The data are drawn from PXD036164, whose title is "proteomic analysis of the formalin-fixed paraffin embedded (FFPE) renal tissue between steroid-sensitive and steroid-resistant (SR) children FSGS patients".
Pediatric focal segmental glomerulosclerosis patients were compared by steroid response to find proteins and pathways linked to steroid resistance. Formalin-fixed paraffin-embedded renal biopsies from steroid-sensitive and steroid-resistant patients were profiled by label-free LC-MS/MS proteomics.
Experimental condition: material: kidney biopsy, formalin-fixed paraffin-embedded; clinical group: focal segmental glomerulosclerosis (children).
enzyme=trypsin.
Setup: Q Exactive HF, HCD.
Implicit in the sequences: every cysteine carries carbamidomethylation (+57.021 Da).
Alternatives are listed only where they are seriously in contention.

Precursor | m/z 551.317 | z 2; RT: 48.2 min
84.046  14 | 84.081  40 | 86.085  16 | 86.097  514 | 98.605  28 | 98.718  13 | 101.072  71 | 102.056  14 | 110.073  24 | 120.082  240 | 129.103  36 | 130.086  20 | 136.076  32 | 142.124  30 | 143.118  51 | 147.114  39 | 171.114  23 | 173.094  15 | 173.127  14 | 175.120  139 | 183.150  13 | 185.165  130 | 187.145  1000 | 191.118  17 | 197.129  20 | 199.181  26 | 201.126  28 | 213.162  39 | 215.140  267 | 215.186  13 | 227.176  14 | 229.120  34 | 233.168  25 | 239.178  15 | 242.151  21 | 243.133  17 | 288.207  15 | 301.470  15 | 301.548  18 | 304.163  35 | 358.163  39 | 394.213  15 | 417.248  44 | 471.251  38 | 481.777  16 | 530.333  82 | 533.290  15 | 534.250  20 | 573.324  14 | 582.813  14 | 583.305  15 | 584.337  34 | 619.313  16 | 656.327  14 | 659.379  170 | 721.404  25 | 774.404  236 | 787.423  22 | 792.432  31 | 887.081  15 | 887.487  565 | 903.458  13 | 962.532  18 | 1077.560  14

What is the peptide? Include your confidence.
TILDELIQ(deam)R
Confidence: 99%
Not ruled out: nothing close

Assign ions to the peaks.
y1 +R 175.120
y2 +Q(deam) 304.163
y3 +I 417.248
y4 +L 530.333
y5 +E 659.379
y6 +D 774.404
y7 +L 887.487
b2 +TI 215.140
b2-H2O 197.129
a2 187.145
int. IL-CO 199.181
int. LD-CO 201.126
int. IL 227.176
int. LD 229.120
int. EL 243.133
int. LDE 358.163
E-H2O immonium 84.046
L/I immonium 86.097
E immonium 102.056

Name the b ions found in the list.
b2.

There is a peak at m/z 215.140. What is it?
That's b2 at m/z 215.140, in other words the first 2 residues (TI), charge 1+.